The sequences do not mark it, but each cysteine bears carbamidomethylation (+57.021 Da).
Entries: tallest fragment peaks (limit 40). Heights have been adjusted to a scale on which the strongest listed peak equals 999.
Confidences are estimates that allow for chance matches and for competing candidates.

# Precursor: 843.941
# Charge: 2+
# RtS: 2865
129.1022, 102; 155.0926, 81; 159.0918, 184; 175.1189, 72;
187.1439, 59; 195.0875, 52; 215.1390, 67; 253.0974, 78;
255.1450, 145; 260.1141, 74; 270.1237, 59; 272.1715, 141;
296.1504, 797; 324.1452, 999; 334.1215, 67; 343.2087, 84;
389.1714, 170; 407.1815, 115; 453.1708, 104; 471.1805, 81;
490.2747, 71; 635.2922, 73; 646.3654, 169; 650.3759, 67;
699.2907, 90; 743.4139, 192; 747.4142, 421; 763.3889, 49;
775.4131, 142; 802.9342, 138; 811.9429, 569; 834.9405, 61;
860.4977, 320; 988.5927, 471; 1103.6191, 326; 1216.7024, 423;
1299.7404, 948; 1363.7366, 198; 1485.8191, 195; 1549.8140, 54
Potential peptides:
1) HWM[Oxidation]LDKLTGVFAPR (high, 99%)
Modified residues: oxidation on M3
Formula: C78H119N21O19S
Theoretical neutral mass: 1685.8712 Da
Share of listed intensity explained: 90%
Backbone bonds with an ion: 12 of 13
Order taken from the database: G9-V10
Identified fragments: 324.1452 (b2); 1299.7404 (y12-64); 296.1504 (a2); 811.9429 (precursor-64^2); 988.5927 (y9); 1216.7024 (y11); 747.4142 (y7); 1103.6191 (y10); 860.4977 (y8); 1363.7366 (y12); 1485.8191 (y13-64); 743.4139 (y13-64^2); 159.0918 (Imm-W); 646.3654 (y6); 255.1450 (y2-17); 775.4131 (y13^2); 272.1715 (y2); 407.1815 (b3-64); 453.1708 (b3-18); 699.2907 (b5); 343.2087 (y3); 471.1805 (b3); 635.2922 (b5-64); 175.1189 (y1); 490.2747 (y4); 334.1215 (internal WM[Oxidation]); 215.1390 (internal LT); 834.9405 (precursor-18^2); 187.1439 (internal LT-28); 1549.8140 (y13); 763.3889 (b6-64)

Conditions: Organism(s): Homo sapiens. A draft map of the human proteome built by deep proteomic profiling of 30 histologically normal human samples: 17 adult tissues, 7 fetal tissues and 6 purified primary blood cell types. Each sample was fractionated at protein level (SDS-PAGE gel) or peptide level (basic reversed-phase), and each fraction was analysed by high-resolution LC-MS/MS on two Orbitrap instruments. Digestion of the proteins employed trypsin. Which fragmentation method? HCD.